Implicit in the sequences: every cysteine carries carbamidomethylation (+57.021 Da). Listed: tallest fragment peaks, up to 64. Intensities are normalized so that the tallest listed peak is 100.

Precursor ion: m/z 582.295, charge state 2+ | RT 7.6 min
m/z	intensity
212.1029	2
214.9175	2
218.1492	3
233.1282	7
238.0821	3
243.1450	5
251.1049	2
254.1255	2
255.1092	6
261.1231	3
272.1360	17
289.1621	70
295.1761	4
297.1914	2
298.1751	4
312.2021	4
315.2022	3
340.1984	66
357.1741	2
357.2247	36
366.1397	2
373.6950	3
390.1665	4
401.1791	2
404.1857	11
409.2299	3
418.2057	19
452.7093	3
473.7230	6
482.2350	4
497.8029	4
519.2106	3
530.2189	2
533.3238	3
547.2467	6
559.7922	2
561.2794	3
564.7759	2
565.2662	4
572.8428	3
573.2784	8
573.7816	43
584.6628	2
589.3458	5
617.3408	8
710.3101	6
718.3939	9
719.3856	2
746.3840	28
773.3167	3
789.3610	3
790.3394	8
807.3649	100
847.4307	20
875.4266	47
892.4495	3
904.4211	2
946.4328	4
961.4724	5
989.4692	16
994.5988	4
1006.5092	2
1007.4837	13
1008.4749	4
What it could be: {"K(lac)RPYEENR": "likely"}
Measured neutral mass: 1162.575 Da
Annotated peaks:
233.1282 → int PY-CO
261.1231 → int PY
272.1360 → y2-NH3
289.1621 → y2
340.1984 → b2-NH3
357.2247 → b2
373.6950 → b5 2+
390.1665 → int PYE
401.1791 → y3-NH3
404.1857 → y6 2+
418.2057 → y3
473.7230 → y7-NH3 2+
482.2350 → y7 2+
519.2106 → int PYEE
530.2189 → y4-NH3
547.2467 → y4
573.7816 → precursor-NH3 2+
589.3458 → a4
617.3408 → b4
710.3101 → y5
718.3939 → a5
746.3840 → b5
790.3394 → y6-NH3
807.3649 → y6
847.4307 → a6
875.4266 → b6
946.4328 → y7-NH3
961.4724 → a7
989.4692 → b7

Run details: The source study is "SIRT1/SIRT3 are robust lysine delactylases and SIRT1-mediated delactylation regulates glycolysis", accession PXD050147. The material is from Homo sapiens. Recorded for this sample: strain: HepG2; material: cells; health: hepatoblastoma; genotype: SIRT1 knockout; extract: lysine lactylation peptide enrichment (pan anti-Kla). Protein digestion was performed with trypsin. Fragment spectra were generated by HCD and measured on Q Exactive HF.